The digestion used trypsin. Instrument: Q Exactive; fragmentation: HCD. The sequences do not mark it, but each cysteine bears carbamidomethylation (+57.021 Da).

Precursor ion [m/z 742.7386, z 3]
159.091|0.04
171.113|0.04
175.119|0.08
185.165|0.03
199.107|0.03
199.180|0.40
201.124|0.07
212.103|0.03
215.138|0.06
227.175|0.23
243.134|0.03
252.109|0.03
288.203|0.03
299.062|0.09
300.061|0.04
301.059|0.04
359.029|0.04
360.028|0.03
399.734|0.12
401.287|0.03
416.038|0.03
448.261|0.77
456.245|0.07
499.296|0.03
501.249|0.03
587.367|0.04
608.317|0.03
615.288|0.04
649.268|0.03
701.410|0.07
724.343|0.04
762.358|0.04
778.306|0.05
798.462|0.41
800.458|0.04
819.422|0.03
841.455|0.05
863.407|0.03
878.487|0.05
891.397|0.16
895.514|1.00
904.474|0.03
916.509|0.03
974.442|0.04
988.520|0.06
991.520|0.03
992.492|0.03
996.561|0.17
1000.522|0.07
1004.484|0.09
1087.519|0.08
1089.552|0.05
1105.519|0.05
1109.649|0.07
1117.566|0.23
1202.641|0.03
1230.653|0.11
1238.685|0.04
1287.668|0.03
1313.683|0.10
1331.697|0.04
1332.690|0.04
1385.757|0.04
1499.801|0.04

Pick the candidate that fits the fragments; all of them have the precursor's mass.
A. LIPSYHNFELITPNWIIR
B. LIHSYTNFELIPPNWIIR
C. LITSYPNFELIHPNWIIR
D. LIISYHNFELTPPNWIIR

Best fit: D
How many b and y ions does each candidate match? 9 for A, 13 for B, 9 for C and 21 for D.

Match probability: 99%
Assigned peaks:
- immonium W, 159.091
- internal TP-CO, 171.113
- y1, 175.119
- internal TP, 199.107
- a2, 199.180
- internal IS, 201.124
- internal PN, 212.103
- internal LT, 215.138
- b2, 227.175
- internal EL, 243.134
- internal HN, 252.109
- y2, 288.203
- y6²⁺, 399.734
- y3, 401.287
- y7²⁺, 448.261
- internal ISYH, 501.249
- y4, 587.367
- internal PPNWI, 608.317
- y5, 701.410
- y6, 798.462
- b7, 841.455
- y7-NH3, 878.487
- y7, 895.514
- b8, 988.520
- y16-H2O²⁺, 991.520
- y8, 996.561
- y16²⁺, 1000.522
- y9, 1109.649
- b9, 1117.566
- b10, 1230.653
- y10, 1238.685
- b11-H2O, 1313.683
- b11, 1331.697
- b11 iso1, 1332.690
- y11, 1385.757
- y12, 1499.801